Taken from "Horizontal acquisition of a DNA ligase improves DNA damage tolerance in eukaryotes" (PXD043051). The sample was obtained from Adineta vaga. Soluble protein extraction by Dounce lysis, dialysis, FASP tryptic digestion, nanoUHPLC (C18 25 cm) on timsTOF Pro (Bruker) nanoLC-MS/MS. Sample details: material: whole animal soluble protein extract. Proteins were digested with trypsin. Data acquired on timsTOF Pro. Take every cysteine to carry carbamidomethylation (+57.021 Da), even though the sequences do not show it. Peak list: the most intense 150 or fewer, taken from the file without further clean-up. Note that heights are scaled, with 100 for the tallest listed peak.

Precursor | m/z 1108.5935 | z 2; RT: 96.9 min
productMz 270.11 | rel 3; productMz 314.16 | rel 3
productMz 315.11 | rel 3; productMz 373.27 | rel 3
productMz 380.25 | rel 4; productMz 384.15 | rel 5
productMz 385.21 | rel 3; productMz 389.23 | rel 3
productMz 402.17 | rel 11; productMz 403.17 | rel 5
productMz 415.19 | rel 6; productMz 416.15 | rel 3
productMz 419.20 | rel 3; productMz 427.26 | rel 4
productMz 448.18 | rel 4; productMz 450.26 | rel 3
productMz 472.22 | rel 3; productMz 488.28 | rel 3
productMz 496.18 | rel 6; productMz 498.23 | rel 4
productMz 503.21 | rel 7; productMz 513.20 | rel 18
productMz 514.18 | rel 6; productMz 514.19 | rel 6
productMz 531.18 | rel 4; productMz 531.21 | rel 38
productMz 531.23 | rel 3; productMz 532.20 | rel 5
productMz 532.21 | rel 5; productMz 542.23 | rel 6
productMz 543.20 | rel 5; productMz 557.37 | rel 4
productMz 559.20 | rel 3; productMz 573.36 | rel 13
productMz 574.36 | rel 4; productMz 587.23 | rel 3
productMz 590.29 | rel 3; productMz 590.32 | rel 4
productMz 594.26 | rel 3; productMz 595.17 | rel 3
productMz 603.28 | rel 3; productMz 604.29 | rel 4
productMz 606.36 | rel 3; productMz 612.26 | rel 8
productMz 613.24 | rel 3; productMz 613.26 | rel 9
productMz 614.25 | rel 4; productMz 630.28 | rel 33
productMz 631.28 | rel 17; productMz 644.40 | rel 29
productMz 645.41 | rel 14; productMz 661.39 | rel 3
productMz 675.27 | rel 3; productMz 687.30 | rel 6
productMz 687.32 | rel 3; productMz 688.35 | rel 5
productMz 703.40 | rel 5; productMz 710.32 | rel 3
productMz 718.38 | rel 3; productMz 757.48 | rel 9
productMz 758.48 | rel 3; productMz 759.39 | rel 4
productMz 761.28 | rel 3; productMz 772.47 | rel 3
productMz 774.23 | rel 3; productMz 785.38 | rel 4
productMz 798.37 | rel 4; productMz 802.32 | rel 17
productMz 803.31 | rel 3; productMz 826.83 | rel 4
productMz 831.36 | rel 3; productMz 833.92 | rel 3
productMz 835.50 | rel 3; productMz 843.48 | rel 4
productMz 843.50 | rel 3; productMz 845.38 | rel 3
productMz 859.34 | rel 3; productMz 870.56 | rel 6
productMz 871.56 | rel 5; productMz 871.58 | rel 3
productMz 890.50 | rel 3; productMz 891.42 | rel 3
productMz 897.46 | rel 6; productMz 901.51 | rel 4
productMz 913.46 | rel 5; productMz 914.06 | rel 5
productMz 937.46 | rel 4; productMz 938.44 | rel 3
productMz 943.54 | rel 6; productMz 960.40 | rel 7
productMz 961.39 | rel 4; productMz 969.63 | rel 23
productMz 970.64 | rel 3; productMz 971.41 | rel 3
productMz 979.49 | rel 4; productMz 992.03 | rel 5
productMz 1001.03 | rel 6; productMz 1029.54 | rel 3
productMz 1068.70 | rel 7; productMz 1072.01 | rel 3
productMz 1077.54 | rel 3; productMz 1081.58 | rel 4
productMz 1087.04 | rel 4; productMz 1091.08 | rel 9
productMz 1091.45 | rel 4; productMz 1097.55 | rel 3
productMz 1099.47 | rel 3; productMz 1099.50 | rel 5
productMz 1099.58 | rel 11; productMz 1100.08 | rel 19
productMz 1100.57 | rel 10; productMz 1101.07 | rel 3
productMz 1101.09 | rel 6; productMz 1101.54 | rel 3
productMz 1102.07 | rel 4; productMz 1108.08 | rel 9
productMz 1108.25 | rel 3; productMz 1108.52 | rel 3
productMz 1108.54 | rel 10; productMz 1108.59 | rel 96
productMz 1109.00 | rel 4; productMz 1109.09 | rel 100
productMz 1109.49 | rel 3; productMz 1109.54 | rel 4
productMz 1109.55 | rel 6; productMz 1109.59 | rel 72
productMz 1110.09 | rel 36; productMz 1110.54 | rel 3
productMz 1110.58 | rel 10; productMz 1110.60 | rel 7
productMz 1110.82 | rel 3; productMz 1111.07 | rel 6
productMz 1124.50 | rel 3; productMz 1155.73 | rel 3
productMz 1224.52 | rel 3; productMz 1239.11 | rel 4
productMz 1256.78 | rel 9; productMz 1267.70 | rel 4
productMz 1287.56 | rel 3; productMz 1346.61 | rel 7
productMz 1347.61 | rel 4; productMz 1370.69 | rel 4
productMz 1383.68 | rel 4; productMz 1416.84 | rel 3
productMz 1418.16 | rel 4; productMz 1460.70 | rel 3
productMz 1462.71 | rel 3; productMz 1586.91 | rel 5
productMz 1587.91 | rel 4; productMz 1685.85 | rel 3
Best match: SQDAEVGDGTTSVVLLAAEILK (prob. 99%)
Elemental formula: C95H162N24O36
Calculated monoisotopic mass: 2215.1584 Da
Bond coverage: 17 of 21
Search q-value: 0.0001
Residues the ladder does not order: S1-Q2, A18-E19, I20-K22
Assigned peaks: 373.27: y3, 573.36: y5, 644.40: y6, 757.48: y7, 870.56: y8, 969.63: y9, 1068.70: y10, 1155.73: y11, 1256.78: y12, 1586.91: y16, 843.48: y17^2, 943.54: y19^2, 1001.03: y20^2, 402.17: b4, 531.21: b5, 630.28: b6, 687.30: b7, 802.32: b8, 859.34: b9, 960.40: b10, 1346.61: b14, 992.03: y20-18^2, 384.15: b4-18, 513.20: b5-18, 514.18: b5-17, 612.26: b6-18, 613.24: b6-17, 503.21: a5, 1099.58: precursor-18^2, 1100.08: precursor-17^2, 1108.59: precursor^2, 385.21: internal LAAE, 427.26: internal AEIL, 403.17: b4 iso1, 532.21: b5 iso1, 631.28: b6 iso1, 645.41: y6 iso1, 758.48: y7 iso1, 803.31: b8 iso1, 871.56: y8 iso1, 970.64: y9 iso1, 1109.09: precursor^2 iso1, 1347.61: b14 iso1, 1587.91: y16 iso1